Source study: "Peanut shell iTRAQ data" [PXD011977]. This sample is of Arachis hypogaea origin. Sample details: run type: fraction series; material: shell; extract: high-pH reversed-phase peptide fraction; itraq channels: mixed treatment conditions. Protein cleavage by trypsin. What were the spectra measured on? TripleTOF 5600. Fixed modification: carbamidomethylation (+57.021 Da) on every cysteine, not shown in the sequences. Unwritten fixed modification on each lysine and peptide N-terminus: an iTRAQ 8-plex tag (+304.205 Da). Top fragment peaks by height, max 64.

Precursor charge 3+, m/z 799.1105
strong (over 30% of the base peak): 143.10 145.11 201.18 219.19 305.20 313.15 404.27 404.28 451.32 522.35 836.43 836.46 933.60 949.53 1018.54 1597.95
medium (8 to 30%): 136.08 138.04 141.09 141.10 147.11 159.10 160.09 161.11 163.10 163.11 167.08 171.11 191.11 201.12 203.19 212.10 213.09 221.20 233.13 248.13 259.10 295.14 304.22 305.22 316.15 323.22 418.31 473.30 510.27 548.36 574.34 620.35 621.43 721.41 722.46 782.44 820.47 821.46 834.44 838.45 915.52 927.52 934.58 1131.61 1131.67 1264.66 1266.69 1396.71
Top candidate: VSETDLSLDPTPNTVAK
Estimated confidence: 99%
Modifications: only the fixed ones
Elemental formula: C90[13C]14H175N25[15N]2O36
Calculated monoisotopic mass: 2394.3103 Da
Cleavages seen: 9 of 16
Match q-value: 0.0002
Order taken from the database: S2-E3, S7-D9, P10-T14
Fragment assignments: 295.14 (int. TPN-H2O) | 313.15 (int. TPN) | 404.28 (b1) | 451.32 (y1) | 473.30 (b2-H2O) | 522.35 (y2) | 620.35 (b3) | 621.43 (y3) | 721.41 (b4) | 836.43 (b5) | 949.53 (b6) | 1018.54 (b7-H2O) | 1131.61 (b8-H2O) | 1131.67 (y8) | 1264.66 (b9)